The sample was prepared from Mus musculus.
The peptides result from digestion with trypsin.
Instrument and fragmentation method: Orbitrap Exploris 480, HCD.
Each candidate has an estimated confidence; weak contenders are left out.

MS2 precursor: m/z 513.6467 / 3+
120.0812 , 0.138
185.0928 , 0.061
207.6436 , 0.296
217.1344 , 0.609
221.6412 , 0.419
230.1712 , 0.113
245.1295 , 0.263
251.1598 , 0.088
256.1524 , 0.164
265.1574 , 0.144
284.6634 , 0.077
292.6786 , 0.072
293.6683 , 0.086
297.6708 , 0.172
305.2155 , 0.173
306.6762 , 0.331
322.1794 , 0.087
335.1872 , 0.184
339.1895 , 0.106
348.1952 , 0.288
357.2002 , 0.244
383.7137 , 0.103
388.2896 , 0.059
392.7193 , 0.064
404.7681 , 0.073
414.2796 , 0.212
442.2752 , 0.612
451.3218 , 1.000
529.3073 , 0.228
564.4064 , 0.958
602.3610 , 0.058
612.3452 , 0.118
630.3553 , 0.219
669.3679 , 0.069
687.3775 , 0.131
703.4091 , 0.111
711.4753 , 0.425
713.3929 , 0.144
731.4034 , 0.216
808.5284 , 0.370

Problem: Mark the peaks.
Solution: 451.3218 [y1 +K(+304.21)], 564.4064 [y2 +L], 711.4753 [y3 +F], 808.5284 [y4 +P], 404.7681 [y4++], 442.2752 [b1 +(+304.21)-H], 221.6412 [b1++], 529.3073 [b2 +S], 265.1574 [b2++], 630.3553 [b3 +T], 731.4034 [b4 +T], 256.1524 [b2-H2O++], 612.3452 [b3-H2O], 306.6762 [b3-H2O++], 713.3929 [b4-H2O], 357.2002 [b4-H2O++], 414.2796 [a1], 602.3610 [a3], 703.4091 [a4], 217.1344 [internal PF-CO], 245.1295 [internal PF], 120.0812 [immonium F], 305.2155 [whole tag]

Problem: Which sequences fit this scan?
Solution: (+304.21)-HSTTPFLK(+304.21)
Estimated confidence: secure

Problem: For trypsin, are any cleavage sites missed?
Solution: No site was missed.

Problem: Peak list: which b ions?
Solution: b1, b2, b3 and b4.

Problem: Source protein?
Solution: Asparagine synthetase [glutamine-hydrolyzing] (Asns, Q61024), residues 169 to 176.